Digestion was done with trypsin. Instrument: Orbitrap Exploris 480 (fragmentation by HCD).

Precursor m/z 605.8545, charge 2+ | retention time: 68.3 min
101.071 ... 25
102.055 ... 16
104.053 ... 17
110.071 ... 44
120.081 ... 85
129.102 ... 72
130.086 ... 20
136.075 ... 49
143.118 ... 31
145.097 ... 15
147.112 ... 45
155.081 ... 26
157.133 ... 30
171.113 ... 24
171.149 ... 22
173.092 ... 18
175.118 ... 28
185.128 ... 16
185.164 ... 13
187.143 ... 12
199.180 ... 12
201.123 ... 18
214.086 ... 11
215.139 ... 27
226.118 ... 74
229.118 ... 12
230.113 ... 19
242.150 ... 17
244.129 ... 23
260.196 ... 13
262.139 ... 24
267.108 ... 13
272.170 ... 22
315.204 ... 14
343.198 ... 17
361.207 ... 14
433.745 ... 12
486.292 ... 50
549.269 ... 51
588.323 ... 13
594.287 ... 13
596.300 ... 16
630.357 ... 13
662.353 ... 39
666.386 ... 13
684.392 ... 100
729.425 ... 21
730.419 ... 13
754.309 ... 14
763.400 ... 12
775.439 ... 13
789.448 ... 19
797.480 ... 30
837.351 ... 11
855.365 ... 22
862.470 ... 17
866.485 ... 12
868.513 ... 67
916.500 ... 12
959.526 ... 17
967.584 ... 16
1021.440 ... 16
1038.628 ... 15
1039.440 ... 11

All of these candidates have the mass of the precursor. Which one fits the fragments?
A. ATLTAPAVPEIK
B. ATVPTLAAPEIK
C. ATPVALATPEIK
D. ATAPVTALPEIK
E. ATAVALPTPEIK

ATAVALPTPEIK (E). b and y ions matched to peaks: 5 for A, 5 for B, 5 for C, 7 for D and 11 for E.

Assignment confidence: near certain, 99%
Fragment ions: y6 684.39; b3-H2O 226.12; y1-H2O 129.10; y8 868.51; y4 486.29; y1 147.11; y7 797.48; b2-H2O 155.08; b3 244.13; y1-NH3 130.09; b2 173.09; int. AVA 242.15; b4 343.20; y9 967.58; imm E 102.06; a2 145.10; y10 1038.63; a4 315.20; y2 260.20; y6-H2O 666.39
Likely also present: VVEHEC[Carbamidomethyl]TPSILGMVDK, charge 3, m/z 605.30; its peaks: y2 262.14; y3 361.21; y5 549.27; b5 594.29; y6 662.35; y7 775.44; b7 855.37; y8 862.47; y9 959.53